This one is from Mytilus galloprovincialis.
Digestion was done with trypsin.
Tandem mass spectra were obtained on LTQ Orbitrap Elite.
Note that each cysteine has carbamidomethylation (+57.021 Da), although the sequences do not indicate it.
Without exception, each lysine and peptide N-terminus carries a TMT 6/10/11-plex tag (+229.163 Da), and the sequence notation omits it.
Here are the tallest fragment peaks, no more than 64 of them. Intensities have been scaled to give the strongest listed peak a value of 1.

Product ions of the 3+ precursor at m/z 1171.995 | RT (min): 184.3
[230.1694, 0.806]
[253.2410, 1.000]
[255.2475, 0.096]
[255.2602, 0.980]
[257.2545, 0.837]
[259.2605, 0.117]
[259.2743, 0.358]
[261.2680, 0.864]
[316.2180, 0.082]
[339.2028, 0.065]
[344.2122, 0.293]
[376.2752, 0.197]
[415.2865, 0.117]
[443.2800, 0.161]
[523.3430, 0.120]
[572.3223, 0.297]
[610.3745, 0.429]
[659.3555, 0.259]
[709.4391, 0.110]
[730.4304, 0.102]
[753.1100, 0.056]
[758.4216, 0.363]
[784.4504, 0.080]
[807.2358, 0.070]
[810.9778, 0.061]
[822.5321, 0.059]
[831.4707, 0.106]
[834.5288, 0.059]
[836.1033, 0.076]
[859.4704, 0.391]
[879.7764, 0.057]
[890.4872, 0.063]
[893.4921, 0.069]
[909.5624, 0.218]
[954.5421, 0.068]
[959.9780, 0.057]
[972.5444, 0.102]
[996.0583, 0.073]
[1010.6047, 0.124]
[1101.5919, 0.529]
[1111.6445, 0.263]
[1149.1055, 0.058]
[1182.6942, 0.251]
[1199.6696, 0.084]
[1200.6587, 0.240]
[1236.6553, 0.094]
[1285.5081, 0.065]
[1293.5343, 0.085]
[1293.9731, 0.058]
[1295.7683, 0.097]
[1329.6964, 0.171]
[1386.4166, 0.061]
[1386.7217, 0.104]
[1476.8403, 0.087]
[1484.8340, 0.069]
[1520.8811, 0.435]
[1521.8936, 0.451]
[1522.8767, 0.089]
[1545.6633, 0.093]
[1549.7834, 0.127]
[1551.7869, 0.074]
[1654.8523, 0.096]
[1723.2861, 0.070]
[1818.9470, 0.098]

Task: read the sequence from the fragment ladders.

The uncharged mass of the precursor at m/z 1171.995 (3+) is 3512.963 Da.

In the y series, reading runs from the C-terminus and begins at water plus a proton (19.018):
y1 376.2752: +357.2574 = K(+229.16)
y2 523.3430: +147.0678 = F
y3 610.3745: +87.0315 = S
y4 709.4391: +99.0646 = V
y5 822.5321: +113.0930 = L/I
y6 909.5624: +87.0303 = S
y7 1010.6047: +101.0423 = T
y8 1111.6445: +101.0398 = T
y9 1182.6942: +71.0497 = A
y10 1295.7683: +113.0741 = L/I
y12 1520.8811: +225.1128 = a gap that fits P + Q (order open)
Beyond the last y ion, up to the whole peptide (MH+): 1993.09 = residues left unassigned

Reading the b ions from the N-terminus, with a proton (1.007) as the start:
b1 344.2122: +343.2049 = N with the terminal +229.16
b2 443.2800: +99.0678 = V
b3 572.3223: +129.0423 = E
b4 659.3555: +87.0332 = S
b5 758.4216: +99.0661 = V
b6 859.4704: +101.0488 = T
b7 972.5444: +113.0740 = L/I
b8 1101.5919: +129.0475 = E
b9 1200.6587: +99.0668 = V
b10 1329.6964: +129.0377 = E
b11 1386.7217: +57.0253 = G
b12 1549.7834: +163.0617 = Y

Joining the ladders at b 1549.7834 and y 1520.8811: 444.31 = residues left unassigned

Sequence with mass gaps: NVESVTLEVEGY[gap 444.31][gap 225.1128]LATTSLVSFK. Leu and Ile weigh the same, so both are written L.

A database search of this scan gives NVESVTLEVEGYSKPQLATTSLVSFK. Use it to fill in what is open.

The gap of 444.31 is SK[TMT6plex], calculated 444.290.
The gap of 225.1128 is PQ, calculated 225.111.
Whole peptide: calculated 3512.959 Da, measured 3512.963.

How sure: firm
Identified fragments:
ion	m/z
y1	376.28
y2	523.34
y3	610.37
y4	709.44
y5	822.53
y6	909.56
y7	1010.60
y8	1111.64
y9	1182.69
y10	1295.77
y12	1520.88
b1	344.21
b2	443.28
b3	572.32
b4	659.36
b5	758.42
b6	859.47
b7	972.54
b8	1101.59
b9	1200.66
b10	1329.70
b11	1386.72
b12	1549.78
b7-H2O	954.54
a1	316.22
a2	415.29
a5	730.43
a6	831.47
internal PQL	339.20
whole tag	230.17
y12+i	1521.89